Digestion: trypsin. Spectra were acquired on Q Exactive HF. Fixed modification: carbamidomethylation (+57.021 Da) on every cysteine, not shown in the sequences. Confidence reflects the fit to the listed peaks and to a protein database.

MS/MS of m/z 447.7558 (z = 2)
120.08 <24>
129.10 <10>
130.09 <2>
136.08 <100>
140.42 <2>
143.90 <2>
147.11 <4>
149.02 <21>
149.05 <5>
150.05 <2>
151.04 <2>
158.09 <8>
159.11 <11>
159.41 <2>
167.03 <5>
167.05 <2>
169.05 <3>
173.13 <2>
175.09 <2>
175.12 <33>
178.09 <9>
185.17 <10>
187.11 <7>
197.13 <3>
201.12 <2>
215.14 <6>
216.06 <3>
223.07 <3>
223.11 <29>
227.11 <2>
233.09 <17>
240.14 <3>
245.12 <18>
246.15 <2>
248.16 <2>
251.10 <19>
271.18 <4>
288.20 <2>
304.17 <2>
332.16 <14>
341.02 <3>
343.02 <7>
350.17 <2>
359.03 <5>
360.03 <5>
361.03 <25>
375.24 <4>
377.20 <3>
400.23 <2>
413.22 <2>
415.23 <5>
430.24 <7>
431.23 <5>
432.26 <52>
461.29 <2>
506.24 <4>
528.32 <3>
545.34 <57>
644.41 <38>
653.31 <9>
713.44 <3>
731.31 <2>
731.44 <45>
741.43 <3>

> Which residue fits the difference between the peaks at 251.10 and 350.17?
Taking the difference yields 99.07, in agreement with valine (V), residue mass 99.07.

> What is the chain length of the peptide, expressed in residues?
Peptide length = 8 residues.

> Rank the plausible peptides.
YSVLGSLR 99%

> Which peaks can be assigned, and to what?
imm Y at 136.08; y1-NH3+ at 158.09; internal SV-CO at 159.11; internal SL-CO at 173.13; y1+ at 175.12; internal SV at 187.11; internal SL at 201.12; a2+ at 223.11; b2-H2O+ at 233.09; b2+ at 251.10; y2-NH3+ at 271.18; y2+ at 288.20; b3-H2O+ at 332.16; b3+ at 350.17; y3+ at 375.24; y4-NH3+ at 415.23; y4+ at 432.26; y5+ at 545.34; y6+ at 644.41; y7-H2O+ at 713.44; y7+ at 731.44

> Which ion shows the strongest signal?
The peak at m/z 136.08 is assigned to imm Y, which represents the immonium ion of tyrosine.

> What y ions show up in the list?
y1, y2, y3, y4, y5, y6 and y7.

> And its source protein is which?
NADH-ubiquinone oxidoreductase chain 1 (ND1, A0A343CZR0), residues 131 to 138.